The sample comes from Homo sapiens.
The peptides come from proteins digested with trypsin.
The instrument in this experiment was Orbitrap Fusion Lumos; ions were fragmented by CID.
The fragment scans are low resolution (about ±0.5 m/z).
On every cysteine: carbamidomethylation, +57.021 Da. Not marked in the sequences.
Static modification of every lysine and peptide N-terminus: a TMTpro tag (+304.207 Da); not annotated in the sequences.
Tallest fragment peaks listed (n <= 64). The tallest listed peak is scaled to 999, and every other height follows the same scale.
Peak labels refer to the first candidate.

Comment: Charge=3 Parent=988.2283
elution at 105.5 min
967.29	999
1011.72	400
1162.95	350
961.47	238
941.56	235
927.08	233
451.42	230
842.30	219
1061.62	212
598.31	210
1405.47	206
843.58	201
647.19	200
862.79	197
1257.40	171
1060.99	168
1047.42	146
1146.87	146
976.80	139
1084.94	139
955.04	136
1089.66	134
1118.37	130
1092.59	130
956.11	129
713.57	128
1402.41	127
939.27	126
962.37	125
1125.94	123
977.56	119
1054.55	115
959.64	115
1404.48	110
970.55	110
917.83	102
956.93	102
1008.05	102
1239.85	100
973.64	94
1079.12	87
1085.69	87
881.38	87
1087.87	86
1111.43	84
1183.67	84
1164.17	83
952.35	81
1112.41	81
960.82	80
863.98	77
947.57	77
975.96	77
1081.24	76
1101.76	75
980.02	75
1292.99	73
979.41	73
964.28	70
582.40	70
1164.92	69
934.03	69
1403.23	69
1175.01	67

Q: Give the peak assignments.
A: 451.42 y1 +K | 598.31 y2 +F | 713.57 y3 +D | 842.30 y4 +E | 941.56 y5 +V | 1054.55 y6 +L | 1111.43 y7 +G | 1092.59 b4 | 582.40 b5^2 +A | 862.79 b10^2 | 955.04 b12^2 +QG | 1011.72 b13^2 +L | 1060.99 b14^2 +V | 1125.94 b15^2 +E

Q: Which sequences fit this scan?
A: LKLEAELGNM[+15.9949]QGLVEDFK, probability 99%

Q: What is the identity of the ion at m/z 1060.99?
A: The ion observed at m/z 1060.99 is b14^2. It represents the first 14 residues (LKLEAELGNMQGLV), charge 2+.

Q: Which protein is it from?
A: Keratin, type II cytoskeletal 8 (KRT8, P05787), residues 159 to 176.

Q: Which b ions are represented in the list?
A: b4, b5, b10, b12, b13, b14 and b15.

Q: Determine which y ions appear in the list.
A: y1, y2, y3, y4, y5, y6 and y7.